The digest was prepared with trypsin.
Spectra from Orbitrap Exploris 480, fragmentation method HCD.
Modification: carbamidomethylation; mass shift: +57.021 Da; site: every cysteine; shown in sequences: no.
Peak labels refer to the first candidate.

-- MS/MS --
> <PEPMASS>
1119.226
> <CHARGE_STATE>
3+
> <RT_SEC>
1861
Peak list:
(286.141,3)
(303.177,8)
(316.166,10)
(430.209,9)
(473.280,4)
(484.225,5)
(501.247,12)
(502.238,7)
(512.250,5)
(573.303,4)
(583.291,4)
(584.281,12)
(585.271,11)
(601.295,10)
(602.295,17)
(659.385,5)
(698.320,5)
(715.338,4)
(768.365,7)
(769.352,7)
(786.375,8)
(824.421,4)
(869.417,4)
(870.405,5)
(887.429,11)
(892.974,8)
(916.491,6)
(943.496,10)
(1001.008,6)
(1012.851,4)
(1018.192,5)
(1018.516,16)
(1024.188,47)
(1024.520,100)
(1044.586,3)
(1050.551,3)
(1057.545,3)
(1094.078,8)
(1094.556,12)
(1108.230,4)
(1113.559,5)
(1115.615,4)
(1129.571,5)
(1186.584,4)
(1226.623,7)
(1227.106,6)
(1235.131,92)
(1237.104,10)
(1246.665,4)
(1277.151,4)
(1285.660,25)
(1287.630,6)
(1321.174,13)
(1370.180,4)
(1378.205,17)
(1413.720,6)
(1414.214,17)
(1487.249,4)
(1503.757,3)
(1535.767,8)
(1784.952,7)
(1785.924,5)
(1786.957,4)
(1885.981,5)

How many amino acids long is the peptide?
A total of 33 residues.

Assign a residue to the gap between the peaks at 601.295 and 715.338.
The residue matching the gap of 114.043 is asparagine (N), residue mass 114.043.

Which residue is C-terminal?
Arginine, i.e. R.

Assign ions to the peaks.
303.177  y3
473.280  y5
659.385  y7
916.491  y9
1044.586  y10
1115.615  y11
1246.665  y12
1503.757  y14
1784.952  y17
892.974  y17²⁺
1885.981  y18
943.496  y18²⁺
1001.008  y19²⁺
1050.551  y20²⁺
1094.078  y21²⁺
1129.571  y22²⁺
1186.584  y23²⁺
1235.131  y24²⁺
1285.660  y25²⁺
1321.174  y26²⁺
1378.205  y27²⁺
1413.720  y28²⁺
1487.249  y29²⁺
1535.767  y30²⁺
1024.188  y30³⁺
286.141  b3
601.295  b6
715.338  b7
786.375  b8
887.429  b9
1226.623  y24-NH3²⁺
1277.151  y25-NH3²⁺
512.250  b5-H2O
583.291  b6-H2O
698.320  b7-NH3
768.365  b8-H2O
769.352  b8-NH3
869.417  b9-H2O
870.405  b9-NH3
573.303  a6
1113.559  parent-NH3³⁺
316.166  int(PFA)
430.209  int(PFAN)
501.247  int(PFANA)
502.238  int(LQEM)
602.295  int(PFANAT)
1024.520  y30³⁺+i
1414.214  y28²⁺+i

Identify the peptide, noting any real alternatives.
EGVPFANATPNASVDTPALQEMAKQESVAVAGR
Chance of being right: 0.99
Lower-ranked matches: none found